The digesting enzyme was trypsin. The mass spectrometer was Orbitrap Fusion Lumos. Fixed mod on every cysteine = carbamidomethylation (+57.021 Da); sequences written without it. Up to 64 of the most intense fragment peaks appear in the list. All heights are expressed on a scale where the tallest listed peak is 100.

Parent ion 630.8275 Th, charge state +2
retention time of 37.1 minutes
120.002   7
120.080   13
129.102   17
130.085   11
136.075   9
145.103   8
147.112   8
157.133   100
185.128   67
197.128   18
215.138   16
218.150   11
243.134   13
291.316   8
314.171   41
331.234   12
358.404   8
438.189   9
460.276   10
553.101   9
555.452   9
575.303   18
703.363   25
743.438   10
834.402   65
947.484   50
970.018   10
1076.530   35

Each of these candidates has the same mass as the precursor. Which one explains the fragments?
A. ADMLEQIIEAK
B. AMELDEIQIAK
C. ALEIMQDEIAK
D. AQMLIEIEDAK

Pick C, ALEIMQDEIAK.

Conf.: 99%
Annotated peaks: 129.102 [y1-H2O], 130.085 [y1-NH3], 147.112 [y1], 157.133 [a2], 185.128 [b2], 215.138 [int LE-CO], 218.150 [y2], 243.134 [int LE], 314.171 [b3], 331.234 [y3], 460.276 [y4], 575.303 [y5], 703.363 [y6], 834.402 [y7], 947.484 [y8], 1076.530 [y9]